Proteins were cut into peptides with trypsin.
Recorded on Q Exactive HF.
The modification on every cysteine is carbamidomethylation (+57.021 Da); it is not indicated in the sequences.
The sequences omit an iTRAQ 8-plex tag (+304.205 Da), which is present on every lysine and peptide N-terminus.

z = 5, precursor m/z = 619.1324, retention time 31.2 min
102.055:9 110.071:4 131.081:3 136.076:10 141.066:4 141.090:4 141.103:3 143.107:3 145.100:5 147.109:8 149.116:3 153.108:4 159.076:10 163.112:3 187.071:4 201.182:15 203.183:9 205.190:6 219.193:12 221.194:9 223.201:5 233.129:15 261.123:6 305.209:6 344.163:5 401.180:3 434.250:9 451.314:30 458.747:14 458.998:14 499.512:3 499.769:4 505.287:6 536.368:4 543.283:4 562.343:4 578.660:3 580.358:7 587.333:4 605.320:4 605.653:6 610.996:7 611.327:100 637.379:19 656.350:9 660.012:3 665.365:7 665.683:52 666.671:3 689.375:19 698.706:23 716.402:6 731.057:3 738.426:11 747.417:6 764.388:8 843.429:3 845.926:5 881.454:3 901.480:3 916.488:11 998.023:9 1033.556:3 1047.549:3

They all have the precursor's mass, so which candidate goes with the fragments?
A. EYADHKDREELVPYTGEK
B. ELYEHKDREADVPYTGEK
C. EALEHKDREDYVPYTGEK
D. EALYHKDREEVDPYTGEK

EALEHKDREDYVPYTGEK, choice C. The b and y ions that match come to 12 for A, 12 for B, 17 for C and 11 for D.

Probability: 99%
Peak identities: 102.055 = immonium E, 110.071 = immonium H, 131.081 = int TG-CO, 136.076 = immonium Y, 141.066 = int TG-H2O, 159.076 = int TG, 187.071 = int GE, 233.129 = int PY-CO, 261.123 = int PY, 305.209 = whole tag, 434.250 = b1, 451.314 = y1, 499.769 = y6^2+, 505.287 = b2, 562.343 = y2-H2O, 580.358 = y2, 611.327 = b10^3+, 637.379 = y3, 665.683 = b11^3+, 698.706 = b12^3+, 716.402 = b7^2+, 731.057 = b13^3+, 738.426 = y4, 747.417 = b4, 901.480 = y5, 916.488 = b10^2+, 998.023 = b11^2+, 1047.549 = b12^2+